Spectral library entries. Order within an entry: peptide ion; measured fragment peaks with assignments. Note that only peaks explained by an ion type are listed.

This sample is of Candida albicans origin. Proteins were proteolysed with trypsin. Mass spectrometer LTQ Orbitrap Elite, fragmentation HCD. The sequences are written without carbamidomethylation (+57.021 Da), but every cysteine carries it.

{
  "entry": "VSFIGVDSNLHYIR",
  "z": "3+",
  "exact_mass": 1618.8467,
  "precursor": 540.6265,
  "masses": [110.072, 120.082, 129.103, 136.077, 157.098, 159.114, 169.098, 171.114, 175.120, 187.109, 200.141, 207.114, 223.157, 228.136, 233.166, 235.109, 249.161, 251.151, 261.161, 272.126, 277.157, 288.204, 316.168, 318.182, 451.270, 451.749, 509.263, 578.799, 587.307, 588.328, 643.850, 701.413, 815.456, 902.489, 1017.517, 1173.607],
  "heights": [17, 100, 30, 19, 8, 12, 5, 5, 16, 10, 3, 20, 4, 4, 24, 11, 6, 5, 6, 4, 6, 7, 14, 3, 14, 5, 8, 3, 13, 21, 5, 8, 6, 13, 20, 18],
  "assignment": ["imm. H", "imm. F", "internal GV-CO", "imm. Y", "internal GV", "a_2", "b_2-H2O", "internal IG", "y_1", "b_2", "internal NL-CO", "internal SF-CO", "internal LH-CO", "internal NL", "internal FI-CO", "internal SF", "internal YI-CO", "internal LH", "internal FI", "internal GVD", "internal YI", "y_2", "b_3-H2O", "internal FIG", "y_3", "y_7++", "y_8++", "y_10-NH3++", "y_10++", "y_4", "y_11++", "y_5", "y_6", "y_7", "y_8", "y_10"]
}
Certainty: 99%

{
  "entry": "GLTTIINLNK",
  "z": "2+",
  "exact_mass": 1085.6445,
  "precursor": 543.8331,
  "masses": [129.103, 130.087, 143.119, 147.114, 171.114, 244.131, 254.151, 261.157, 341.220, 355.201, 374.243, 488.288, 601.372, 714.457, 815.503],
  "heights": [53, 25, 100, 31, 47, 12, 12, 27, 11, 14, 12, 20, 31, 19, 15],
  "assignment": ["y_1-H2O", "y_1-NH3", "a_2", "y_1", "b_2", "y_2-NH3", "b_3-H2O", "y_2", "internal IIN", "b_4-H2O", "y_3", "y_4", "y_5", "y_6", "y_7"]
}
Certainty: 99%

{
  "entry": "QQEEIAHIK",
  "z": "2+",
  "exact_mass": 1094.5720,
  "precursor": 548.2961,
  "masses": [101.072, 102.056, 110.072, 129.103, 130.087, 147.114, 209.105, 215.140, 223.157, 239.115, 240.099, 241.083, 243.135, 251.152, 257.126, 259.093, 260.198, 322.189, 368.157, 369.142, 397.258, 409.696, 411.233, 451.232, 468.296, 475.751, 497.201, 498.187, 539.291, 581.378, 610.286, 681.324, 818.382, 839.467],
  "heights": [18, 17, 100, 46, 27, 44, 20, 12, 13, 17, 63, 12, 7, 17, 8, 14, 29, 28, 5, 20, 27, 33, 5, 8, 45, 6, 11, 11, 48, 25, 9, 40, 12, 31],
  "assignment": ["a_1", "imm. E", "imm. H", "y_1-H2O", "y_1-NH3", "y_1", "internal AH", "internal EI-CO", "internal HI-CO", "b_2-H2O", "b_2-NH3", "internal EE-H2O", "internal EI", "internal HI", "b_2", "internal EE", "y_2", "internal IAH", "b_3-H2O", "b_3-NH3", "y_3", "b_7-H2O++", "y_7-H2O++", "internal EIAH", "y_4", "y_8-NH3++", "b_4-H2O", "b_4-NH3", "p-H2O++", "y_5", "b_5-H2O", "b_6-H2O", "b_7-H2O", "y_7"]
}
Certainty: 99%

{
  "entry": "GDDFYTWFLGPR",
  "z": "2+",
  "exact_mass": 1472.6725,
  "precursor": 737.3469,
  "masses": [120.082, 136.076, 145.062, 159.093, 173.057, 175.120, 255.148, 272.176, 288.084, 312.168, 329.195, 442.280, 589.351, 775.430, 876.478, 1039.542],
  "heights": [100, 53, 6, 52, 17, 21, 7, 10, 36, 8, 22, 10, 20, 26, 43, 29],
  "assignment": ["imm. F", "imm. Y", "a_2", "imm. W", "b_2", "y_1", "y_2-NH3", "y_2", "b_3", "y_3-NH3", "y_3", "y_4", "y_5", "y_6", "y_7", "y_8"]
}
Certainty: 99%

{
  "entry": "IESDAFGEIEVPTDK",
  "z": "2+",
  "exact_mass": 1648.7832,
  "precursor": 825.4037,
  "masses": [102.056, 120.081, 129.103, 147.113, 215.140, 243.135, 262.141, 274.105, 314.099, 314.137, 332.110, 363.190, 403.149, 429.200, 442.234, 460.243, 559.314, 688.354, 801.440, 849.372, 987.503, 1134.572, 1407.682],
  "heights": [9, 12, 9, 7, 39, 36, 11, 14, 7, 8, 8, 7, 10, 7, 14, 100, 17, 9, 10, 6, 23, 11, 8],
  "assignment": ["imm. E", "imm. F", "y_1-H2O", "y_1", "a_2", "b_2", "y_2", "internal SDA", "internal ESD-H2O", "internal PTD", "internal ESD", "y_3", "internal ESDA", "internal GEIE", "y_4-H2O", "y_4", "y_5", "y_6", "y_7", "b_8", "y_9", "y_10", "y_13"]
}
Certainty: 99%

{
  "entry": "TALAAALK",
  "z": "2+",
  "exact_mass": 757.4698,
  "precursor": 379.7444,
  "masses": [129.103, 130.087, 145.098, 147.113, 173.093, 214.119, 256.166, 260.198, 327.204, 331.235, 402.273, 473.309, 586.395, 657.432],
  "heights": [73, 39, 100, 70, 43, 19, 20, 20, 23, 10, 14, 25, 29, 7],
  "assignment": ["y_1-H2O", "y_1-NH3", "a_2", "y_1", "b_2", "internal AAA", "internal ALA", "y_2", "internal ALAA", "y_3", "y_4", "y_5", "y_6", "y_7"]
}
Certainty: 99%